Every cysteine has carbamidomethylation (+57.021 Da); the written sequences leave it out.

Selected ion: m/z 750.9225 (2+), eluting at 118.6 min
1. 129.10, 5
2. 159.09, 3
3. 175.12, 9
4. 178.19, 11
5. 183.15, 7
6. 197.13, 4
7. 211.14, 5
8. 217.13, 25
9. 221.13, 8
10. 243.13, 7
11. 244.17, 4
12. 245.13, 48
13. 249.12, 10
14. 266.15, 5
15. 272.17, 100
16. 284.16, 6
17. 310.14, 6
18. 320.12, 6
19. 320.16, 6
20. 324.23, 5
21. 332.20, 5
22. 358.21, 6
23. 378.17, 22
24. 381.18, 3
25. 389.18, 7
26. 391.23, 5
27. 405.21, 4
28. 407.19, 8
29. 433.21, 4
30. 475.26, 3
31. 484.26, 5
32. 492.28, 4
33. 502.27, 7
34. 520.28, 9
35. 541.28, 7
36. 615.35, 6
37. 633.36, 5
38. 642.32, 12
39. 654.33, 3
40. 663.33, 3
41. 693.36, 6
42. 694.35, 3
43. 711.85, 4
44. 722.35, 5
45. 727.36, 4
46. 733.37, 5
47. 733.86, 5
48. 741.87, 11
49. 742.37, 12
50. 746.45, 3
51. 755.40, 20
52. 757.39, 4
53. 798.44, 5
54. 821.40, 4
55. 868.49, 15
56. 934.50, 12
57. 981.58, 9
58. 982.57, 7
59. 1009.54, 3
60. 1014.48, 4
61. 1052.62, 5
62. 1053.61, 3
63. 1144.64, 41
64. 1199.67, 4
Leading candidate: LSTFALIITPGDPR (prob. 98%)
PTMs: none
Molecular formula: C69H113N17O20
Theoretical neutral mass: 1499.8348 Da
Backbone bonds with an ion: 9 of 13
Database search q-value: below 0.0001
Species: Homo sapiens
Precursor neutral mass: 1499.830 Da
Assigned peaks:
272.17,y(2)
755.40,y(7)
868.49,y(8)
642.32,y(6)
175.12,y(1)
981.58,y(9)
520.28,b(5)
407.19,int STFA
541.28,y(5)
502.27,b(5)-H2O
320.16,int TFA
284.16,b(3)-H2O
615.35,b(6)-H2O
332.20,int FAL
633.36,b(6)
1052.62,y(10)
492.28,a(5)
1199.67,y(11)
746.45,b(7)

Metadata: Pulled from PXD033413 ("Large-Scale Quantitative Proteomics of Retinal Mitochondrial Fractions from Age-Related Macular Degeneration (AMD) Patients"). Source organism: Homo sapiens. Cleavage enzyme: trypsin. Note that the instrument was Orbitrap Fusion Lumos.